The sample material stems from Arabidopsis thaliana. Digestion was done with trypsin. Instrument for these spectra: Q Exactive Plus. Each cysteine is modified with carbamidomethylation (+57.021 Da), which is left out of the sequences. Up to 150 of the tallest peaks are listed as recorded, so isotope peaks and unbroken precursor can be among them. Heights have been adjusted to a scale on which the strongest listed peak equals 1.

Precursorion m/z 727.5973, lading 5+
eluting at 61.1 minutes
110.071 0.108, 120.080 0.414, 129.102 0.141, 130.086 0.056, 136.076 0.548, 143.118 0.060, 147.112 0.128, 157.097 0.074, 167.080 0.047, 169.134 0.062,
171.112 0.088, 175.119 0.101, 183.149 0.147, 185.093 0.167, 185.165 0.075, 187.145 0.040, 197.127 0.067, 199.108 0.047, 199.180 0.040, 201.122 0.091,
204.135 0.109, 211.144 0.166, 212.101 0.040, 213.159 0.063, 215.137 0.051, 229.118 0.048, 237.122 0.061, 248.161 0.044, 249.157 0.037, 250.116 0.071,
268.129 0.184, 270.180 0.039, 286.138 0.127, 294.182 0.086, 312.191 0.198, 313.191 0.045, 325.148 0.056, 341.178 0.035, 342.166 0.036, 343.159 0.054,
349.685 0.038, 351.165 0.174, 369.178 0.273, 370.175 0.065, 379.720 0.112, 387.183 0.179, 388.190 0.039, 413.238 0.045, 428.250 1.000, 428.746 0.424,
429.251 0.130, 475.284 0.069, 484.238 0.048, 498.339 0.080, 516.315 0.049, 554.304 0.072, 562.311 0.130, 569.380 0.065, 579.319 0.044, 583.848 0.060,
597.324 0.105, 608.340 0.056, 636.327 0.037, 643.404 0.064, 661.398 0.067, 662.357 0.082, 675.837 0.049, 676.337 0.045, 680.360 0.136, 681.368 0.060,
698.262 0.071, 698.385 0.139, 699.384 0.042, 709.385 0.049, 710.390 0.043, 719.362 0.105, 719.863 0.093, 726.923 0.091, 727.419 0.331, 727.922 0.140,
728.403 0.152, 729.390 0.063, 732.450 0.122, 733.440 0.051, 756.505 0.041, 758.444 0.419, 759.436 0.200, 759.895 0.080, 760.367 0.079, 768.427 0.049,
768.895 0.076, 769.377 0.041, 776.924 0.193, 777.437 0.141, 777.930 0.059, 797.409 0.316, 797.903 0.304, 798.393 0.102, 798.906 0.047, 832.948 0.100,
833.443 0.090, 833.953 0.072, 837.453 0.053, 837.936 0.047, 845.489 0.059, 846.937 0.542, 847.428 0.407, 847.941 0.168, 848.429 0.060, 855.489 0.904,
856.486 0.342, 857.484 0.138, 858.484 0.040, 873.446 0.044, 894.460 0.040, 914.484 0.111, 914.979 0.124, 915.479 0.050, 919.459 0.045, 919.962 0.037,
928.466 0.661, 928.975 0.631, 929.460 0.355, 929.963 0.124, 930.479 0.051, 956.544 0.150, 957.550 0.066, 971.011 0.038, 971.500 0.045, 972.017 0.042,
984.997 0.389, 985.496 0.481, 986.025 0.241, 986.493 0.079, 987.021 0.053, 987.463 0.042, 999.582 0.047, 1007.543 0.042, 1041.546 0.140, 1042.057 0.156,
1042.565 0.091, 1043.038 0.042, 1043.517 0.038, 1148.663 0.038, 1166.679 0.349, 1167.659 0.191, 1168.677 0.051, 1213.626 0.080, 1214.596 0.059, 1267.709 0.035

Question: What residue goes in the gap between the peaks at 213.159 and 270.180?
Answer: The distance between the peaks is 57.021, which fits the residue mass of glycine (G), 57.021.

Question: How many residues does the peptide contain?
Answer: 36 residues long.

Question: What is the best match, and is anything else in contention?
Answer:
1. IVGFHGSSSDLIHSVGVYIIPSTTPLTPPVSGGLTK (prob. 99%)

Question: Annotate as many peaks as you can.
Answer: 147.112 = y1 | 248.161 = y2 | 475.284 = y5 | 562.311 = y6 | 661.398 = y7 | 758.444 = y8 | 379.720 = y8 2+ | 855.489 = y9 | 428.250 = y9 2+ | 956.544 = y10 | 1166.679 = y12 | 583.848 = y12 2+ | 1267.709 = y13 | 776.924 = y16 2+ | 845.489 = y25 3+ | 213.159 = b2 | 270.180 = b3 | 554.304 = b5 | 349.685 = b7 2+ | 987.463 = b10 | 1213.626 = b12 | 675.837 = b13 2+ | 719.362 = b14 2+ | 768.895 = b15 2+ | 797.409 = b16 2+ | 846.937 = b17 2+ | 928.466 = b18 2+ | 984.997 = b19 2+ | 1041.546 = b20 2+ | 129.102 = y1-H2O | 130.086 = y1-NH3 | 201.122 = y4-NH3 2+ | 1148.663 = y12-H2O | 768.427 = y16-NH3 2+ | 680.360 = b7-H2O | 759.895 = b15-H2O 2+ | 837.936 = b17-H2O 2+ | 919.459 = b18-H2O 2+ | 185.165 = a2 | 143.118 = internal GL-CO | 157.097 = internal VG | 167.080 = internal PS-H2O | 169.134 = internal PV-CO | 171.112 = internal GL | 183.149 = internal IP-CO | 185.093 = internal PS | 187.145 = internal LT-CO | 197.127 = internal PV | 199.108 = internal TP | 211.144 = internal IP | 215.137 = internal LT | 229.118 = internal DL | 268.129 = internal PST-H2O | 286.138 = internal PST | 294.182 = internal PPV | 312.191 = internal TPL | 413.238 = internal TTPL | 484.238 = internal PSTTP | 597.324 = internal PSTTPL | 110.071 = H immonium | 120.080 = F immonium | 136.076 = Y immonium | 313.191 = internal TPL isotope | 676.337 = b13 2+ isotope | 681.368 = b7-H2O isotope | 719.863 = b14 2+ isotope | 856.486 = y9 isotope | 857.484 = y9 2nd isotope | 858.484 = y9 3rd isotope | 919.962 = b18-H2O 2+ isotope | 928.975 = b18 2+ isotope | 957.550 = y10 isotope | 985.496 = b19 2+ isotope | 1042.057 = b20 2+ isotope | 1042.565 = b20 2+ 2nd isotope